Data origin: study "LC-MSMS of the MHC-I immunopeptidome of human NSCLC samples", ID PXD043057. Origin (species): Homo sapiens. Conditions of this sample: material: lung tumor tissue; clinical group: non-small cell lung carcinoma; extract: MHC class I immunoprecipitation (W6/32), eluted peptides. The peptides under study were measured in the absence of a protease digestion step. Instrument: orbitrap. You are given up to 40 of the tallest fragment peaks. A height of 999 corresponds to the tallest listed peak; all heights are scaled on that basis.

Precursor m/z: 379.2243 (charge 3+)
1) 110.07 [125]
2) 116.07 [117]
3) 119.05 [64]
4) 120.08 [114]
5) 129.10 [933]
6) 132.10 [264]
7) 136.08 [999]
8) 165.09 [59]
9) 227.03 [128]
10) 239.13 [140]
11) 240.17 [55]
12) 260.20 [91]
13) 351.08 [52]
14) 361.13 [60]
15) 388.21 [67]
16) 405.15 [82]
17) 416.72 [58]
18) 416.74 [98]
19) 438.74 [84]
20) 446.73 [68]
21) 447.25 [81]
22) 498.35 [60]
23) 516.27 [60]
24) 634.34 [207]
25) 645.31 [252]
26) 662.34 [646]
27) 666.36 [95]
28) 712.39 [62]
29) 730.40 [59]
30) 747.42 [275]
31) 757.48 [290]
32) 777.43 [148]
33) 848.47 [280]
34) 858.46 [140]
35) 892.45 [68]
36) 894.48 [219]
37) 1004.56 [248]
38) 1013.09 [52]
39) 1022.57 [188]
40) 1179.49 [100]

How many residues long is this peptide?
Residues: 9.

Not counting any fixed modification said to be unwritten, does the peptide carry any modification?
None.

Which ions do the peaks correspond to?
132.10 → y1
136.08 → immonium Y
260.20 → y2
388.21 → b6(2+)
438.74 → b7(2+)
516.27 → b4-NH3
634.34 → a5
645.31 → b5-NH3
662.34 → b5
858.46 → b7-H2O
1004.56 → b8

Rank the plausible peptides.
RRYGELTKL
Confidence: near certain

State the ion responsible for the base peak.
m/z 136.08 is labelled immonium Y, which refers to the immonium ion of tyrosine.

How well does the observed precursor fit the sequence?
m/z (calc) = 379.2243; error = +0.1 ppm.

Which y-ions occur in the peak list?
y1 and y2.

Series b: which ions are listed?
b5, b6, b7 and b8.